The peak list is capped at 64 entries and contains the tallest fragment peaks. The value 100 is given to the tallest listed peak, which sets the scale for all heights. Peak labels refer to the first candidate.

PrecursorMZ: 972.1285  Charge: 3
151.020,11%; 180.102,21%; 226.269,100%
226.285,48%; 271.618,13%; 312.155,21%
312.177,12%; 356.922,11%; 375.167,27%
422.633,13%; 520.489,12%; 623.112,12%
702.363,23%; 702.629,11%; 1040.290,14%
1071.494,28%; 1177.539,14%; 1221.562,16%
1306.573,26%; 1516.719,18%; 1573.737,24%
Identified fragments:
| m/z | ion |
|---|---|
| 312.18 | y_2 +HR |
| 702.36 | y_5 +W[+3.9949]SI |
| 1177.54 | y_9 |
| 1306.57 | y_10 +E |
| 1516.72 | y_12 +PI |
| 1573.74 | y_13 +G |
| 1071.49 | y_18^2 |
| 375.17 | b_3 +IM[+15.9949]N |
| 312.16 | PVD internal |
Peptide: IM[+15.9949]NVIGEPVDEQGPIEC[+57.0215]SEVW[+3.9949]SIHR
Reliability: very low
Other candidates: none close
Precursor neutral mass: 2913.364 Da

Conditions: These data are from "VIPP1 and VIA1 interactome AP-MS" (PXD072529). Species listed for the study: Synechocystis sp. PCC 6803 and Chlamydomonas reinhardtii. The study identifies interaction partners of the chloroplast protein VIA1 and the thylakoid remodelling factor VIPP1, using FLAG and anti-VIPP1 co-immunoprecipitation with mass spectrometry in Chlamydomonas reinhardtii under standard and high light, in wild type and via1 backgrounds, with bead-only or untagged controls. A FLAG IP of a tagged VIA1 ortholog in Synechocystis sp. PCC 6803 tests conservation. Recorded for this sample: extract: co-immunoprecipitation eluate, in-gel trypsin digest. The sample was digested using trypsin. Tandem mass spectra were obtained by HCD.